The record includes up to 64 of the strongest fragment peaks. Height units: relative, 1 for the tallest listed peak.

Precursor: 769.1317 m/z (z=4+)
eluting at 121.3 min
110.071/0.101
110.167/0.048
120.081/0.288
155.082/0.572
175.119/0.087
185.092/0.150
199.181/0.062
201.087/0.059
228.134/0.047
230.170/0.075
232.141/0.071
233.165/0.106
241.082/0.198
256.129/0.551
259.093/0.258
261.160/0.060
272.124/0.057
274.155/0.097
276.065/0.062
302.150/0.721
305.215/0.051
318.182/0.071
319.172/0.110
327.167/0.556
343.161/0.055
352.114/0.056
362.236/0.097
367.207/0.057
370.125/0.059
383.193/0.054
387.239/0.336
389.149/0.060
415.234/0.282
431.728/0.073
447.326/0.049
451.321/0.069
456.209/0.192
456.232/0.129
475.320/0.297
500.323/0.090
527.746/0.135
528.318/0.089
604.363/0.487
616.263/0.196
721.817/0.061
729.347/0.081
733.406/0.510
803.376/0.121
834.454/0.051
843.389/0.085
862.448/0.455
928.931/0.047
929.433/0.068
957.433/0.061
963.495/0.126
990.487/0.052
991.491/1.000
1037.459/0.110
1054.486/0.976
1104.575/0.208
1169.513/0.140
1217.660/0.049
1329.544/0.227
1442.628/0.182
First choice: [+304.2071]-GIEEEEILPGFILC[+57.0215]DPNNLC[+57.0215]HSGR, probability 0.99
Modified residues: a TMTpro tag on the N-terminus, carbamidomethylation on C14 and carbamidomethylation on C20 | Formula: C126[13C]7H210N34[15N]2O43S2 | Mass error: +0.2 ppm | Intensity explained: 76% | Protein match: Eukaryotic peptide chain release factor GTP-binding subunit ERF3A (GSPT1, P15170) | Residues: 368-391 | Species: Homo sapiens | Measured neutral mass: 3072.498 Da | Order not fixed by the main ion series: P9-I12
Fragment matches: {"991.491": "b6", "1054.486": "y9", "302.150": "y3-NH3", "155.082": "internal PG", "733.406": "b4", "604.363": "b3", "862.448": "b5", "475.320": "b2", "120.081": "immonium F", "415.234": "internal LPGF", "259.093": "internal EE", "1329.544": "y11", "1104.575": "b7", "241.082": "internal EE-H2O", "616.263": "y5", "1442.628": "y12", "1169.513": "y10", "527.746": "y9^2", "456.232": "y4", "963.495": "a6", "1037.459": "y9-NH3", "319.172": "y3", "233.165": "internal FI-CO", "110.071": "immonium H", "362.236": "b1", "528.318": "internal PGFIL", "175.119": "y1", "843.389": "y7", "729.347": "y6", "318.182": "internal GFI", "232.141": "y2", "929.433": "y16^2 iso1", "276.065": "internal C[+57.0215]D", "721.817": "y12^2", "957.433": "y8", "261.160": "internal FI", "389.149": "internal LC[+57.0215]D", "834.454": "a5", "305.215": "intact tag", "1217.660": "b8", "447.326": "a2", "928.931": "y16^2", "228.134": "internal NL"}

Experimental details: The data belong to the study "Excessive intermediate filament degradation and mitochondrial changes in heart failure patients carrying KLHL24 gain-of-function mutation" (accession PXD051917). Sample source (organism): Homo sapiens. The digestion used trypsin. The instrument was Orbitrap Exploris 480, and the fragmentation method was HCD.